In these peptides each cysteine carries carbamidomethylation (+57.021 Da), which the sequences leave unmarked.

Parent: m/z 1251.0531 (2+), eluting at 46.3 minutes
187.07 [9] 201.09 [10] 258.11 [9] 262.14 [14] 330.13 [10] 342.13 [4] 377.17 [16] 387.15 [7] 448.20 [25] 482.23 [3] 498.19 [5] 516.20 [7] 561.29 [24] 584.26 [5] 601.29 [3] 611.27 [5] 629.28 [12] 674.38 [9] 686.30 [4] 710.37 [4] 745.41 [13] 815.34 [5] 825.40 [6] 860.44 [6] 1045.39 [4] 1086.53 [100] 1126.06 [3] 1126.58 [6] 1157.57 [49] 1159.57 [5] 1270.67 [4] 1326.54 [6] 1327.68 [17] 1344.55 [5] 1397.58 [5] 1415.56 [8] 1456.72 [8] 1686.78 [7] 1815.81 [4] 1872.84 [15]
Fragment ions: y2 at 262.14, y3 at 377.17, y4 at 448.20, y5 at 561.29, y6 at 674.38, y7 at 745.41, y8 at 860.44, y10 at 1086.53, y11 at 1157.57, y12 at 1270.67, y13 at 1327.68, y14 at 1456.72, y16 at 1686.78, y17 at 1815.81, y18 at 1872.84, b2 at 187.07, b3 at 258.11, b4 at 387.15, b5 at 516.20, b6 at 629.28, b7 at 686.30, b8 at 815.34, b10 at 1045.39, b13 at 1344.55, b14 at 1415.56, b5-H2O at 498.19, b6-H2O at 611.27, b13-H2O at 1326.54, b14-H2O at 1397.58, a6 at 601.29, int. EA at 201.09, int. EAE at 330.13, int. PED at 342.13
Possible peptides:
1. GEAEELGEDDEGLAPEDALLADDK 99%
Mods: none
Chemical formula: C103H161N25O47
Error: -2.4 ppm
Matched intensity: 93%
Bond coverage: 19 of 23
Measured neutral mass: 2500.092 Da
Residues the ladder does not order: G1-E2, P15-E16, D23-K24

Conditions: Sample from Homo sapiens. Protease for the digest: trypsin. Fragmentation type: HCD.